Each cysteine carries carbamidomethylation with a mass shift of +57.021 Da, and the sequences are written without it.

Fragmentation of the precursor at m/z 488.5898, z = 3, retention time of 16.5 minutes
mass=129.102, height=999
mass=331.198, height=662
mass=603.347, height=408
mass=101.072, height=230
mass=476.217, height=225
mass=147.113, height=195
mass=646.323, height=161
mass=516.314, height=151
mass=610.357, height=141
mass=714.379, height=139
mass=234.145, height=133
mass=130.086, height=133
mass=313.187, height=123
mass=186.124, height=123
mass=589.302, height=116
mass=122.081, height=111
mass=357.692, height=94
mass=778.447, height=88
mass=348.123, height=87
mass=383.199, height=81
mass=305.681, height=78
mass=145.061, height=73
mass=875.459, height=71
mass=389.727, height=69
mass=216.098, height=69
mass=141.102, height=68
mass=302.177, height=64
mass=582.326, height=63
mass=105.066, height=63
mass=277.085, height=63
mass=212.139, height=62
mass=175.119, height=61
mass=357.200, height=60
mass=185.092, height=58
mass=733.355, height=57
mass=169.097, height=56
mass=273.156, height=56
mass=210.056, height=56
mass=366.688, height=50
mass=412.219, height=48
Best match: KM(ox)EALGSQSGKPSK
Confidence: confident
Modified residues: oxidation on M2
Theoretical neutral mass: 1462.7450 Da
Precursor error: +1.8 ppm
Matched intensity: 84%
Backbone bonds with an ion: 9 of 13
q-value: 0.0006
Neutral mass: 1462.748 Da
Peaks accounted for:
147.113 y1
234.145 y2
331.198 y3
516.314 y5
603.347 y6
302.177 y6(2+)
875.459 y9
476.217 b4
589.302 b5
646.323 b6
733.355 b7
129.102 y1-H2O
130.086 y1-NH3
313.187 y3-H2O
714.379 y7-NH3
357.200 y7-H2O(2+)
357.692 y7-NH3(2+)
212.139 b2-CH4SO
412.219 b4-CH4SO
582.326 b6-CH4SO
145.061 internal GS
185.092 internal PS
186.124 internal GK
216.098 internal SQ
273.156 internal SGK
277.085 internal M(ox)E
348.123 internal M(ox)EA
101.072 imm(Q)

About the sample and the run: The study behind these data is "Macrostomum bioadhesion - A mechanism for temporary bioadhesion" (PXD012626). The specimen is from Macrostomum lignano. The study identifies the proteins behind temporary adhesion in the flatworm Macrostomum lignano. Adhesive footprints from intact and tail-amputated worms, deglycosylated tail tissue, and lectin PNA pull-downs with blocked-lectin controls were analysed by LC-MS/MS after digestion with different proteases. Sample details: strain: DV1. enzyme=trypsin. The mass spectrometer used was Q Exactive, with HCD as the fragmentation method.